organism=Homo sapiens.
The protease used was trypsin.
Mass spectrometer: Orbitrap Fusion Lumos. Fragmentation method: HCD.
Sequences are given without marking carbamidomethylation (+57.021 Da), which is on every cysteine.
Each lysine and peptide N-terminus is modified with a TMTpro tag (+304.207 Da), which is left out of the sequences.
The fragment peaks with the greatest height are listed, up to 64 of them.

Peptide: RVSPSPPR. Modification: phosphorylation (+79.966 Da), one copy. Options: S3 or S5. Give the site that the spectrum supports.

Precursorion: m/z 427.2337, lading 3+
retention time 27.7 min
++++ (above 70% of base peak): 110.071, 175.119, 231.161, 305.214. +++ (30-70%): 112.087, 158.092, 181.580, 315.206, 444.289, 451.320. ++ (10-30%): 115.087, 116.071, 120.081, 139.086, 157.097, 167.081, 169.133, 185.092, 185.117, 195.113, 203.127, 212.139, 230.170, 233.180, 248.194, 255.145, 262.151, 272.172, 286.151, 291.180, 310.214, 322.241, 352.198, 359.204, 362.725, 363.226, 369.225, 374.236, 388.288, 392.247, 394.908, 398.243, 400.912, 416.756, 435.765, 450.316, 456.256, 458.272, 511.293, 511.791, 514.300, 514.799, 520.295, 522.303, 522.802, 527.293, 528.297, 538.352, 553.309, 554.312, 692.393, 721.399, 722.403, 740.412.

The modification is on S3: RVS[+79.9663]PSPPR. It is S3, and not S5, that fits y4 at 456.256 and y5 at 553.309.

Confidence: 99%
Fragment annotation: immonium R-17 = 112.087 | y1-17 = 158.092 | y1 = 175.119 | y3(2+) = 185.117 | b1(2+) = 231.161 | y2-17 = 255.145 | y2 = 272.172 | tag ion = 305.214 | b3-98(2+) = 315.206 | y3-17 = 352.198 | y3 = 369.225 | y4 = 456.256 | y5 = 553.309 | y7-98 = 721.399